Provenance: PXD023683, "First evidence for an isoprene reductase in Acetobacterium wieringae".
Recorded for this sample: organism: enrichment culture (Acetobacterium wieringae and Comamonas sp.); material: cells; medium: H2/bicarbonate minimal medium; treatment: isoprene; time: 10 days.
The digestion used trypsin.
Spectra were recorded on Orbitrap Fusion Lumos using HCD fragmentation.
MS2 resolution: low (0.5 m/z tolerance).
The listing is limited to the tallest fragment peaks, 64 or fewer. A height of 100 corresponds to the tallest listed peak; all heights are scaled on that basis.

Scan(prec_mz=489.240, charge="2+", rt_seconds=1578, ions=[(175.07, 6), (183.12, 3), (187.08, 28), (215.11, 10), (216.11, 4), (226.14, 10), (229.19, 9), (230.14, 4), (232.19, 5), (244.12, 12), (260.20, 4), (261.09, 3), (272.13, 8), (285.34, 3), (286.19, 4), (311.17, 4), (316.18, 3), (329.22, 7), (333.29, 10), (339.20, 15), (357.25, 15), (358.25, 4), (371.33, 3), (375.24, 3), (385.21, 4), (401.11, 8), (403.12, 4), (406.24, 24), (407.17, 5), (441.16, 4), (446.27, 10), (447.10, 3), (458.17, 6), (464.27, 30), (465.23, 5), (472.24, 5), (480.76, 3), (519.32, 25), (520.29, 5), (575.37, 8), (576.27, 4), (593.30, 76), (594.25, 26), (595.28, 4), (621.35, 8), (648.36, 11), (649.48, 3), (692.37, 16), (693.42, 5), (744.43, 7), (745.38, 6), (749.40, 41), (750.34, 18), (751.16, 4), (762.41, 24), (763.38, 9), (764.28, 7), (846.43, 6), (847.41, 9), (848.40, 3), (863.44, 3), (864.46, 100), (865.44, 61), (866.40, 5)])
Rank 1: LN[Deamidated]GVEMTGR, 0.99
PTMs: deamidation on N2 | Matched intensity: 62% | Residues the ladder does not order: none
What each peak is:
175.07: y(1)
232.19: y(2)
333.29: y(3)
464.27: y(4)
593.30: y(5)
692.37: y(6)
749.40: y(7)
375.24: y(7)++
864.46: y(8)
229.19: b(2)
286.19: b(3)
385.21: b(4)
215.11: y(2)-NH3
316.18: y(3)-NH3
446.27: y(4)-H2O
575.37: y(5)-H2O
846.43: y(8)-H2O
847.41: y(8)-NH3
357.25: a(4)
447.10: y(4)-H2O 13C
465.23: y(4) 13C
594.25: y(5) 13C
693.42: y(6) 13C
750.34: y(7) 13C
848.40: y(8)-NH3 13C
865.44: y(8) 13C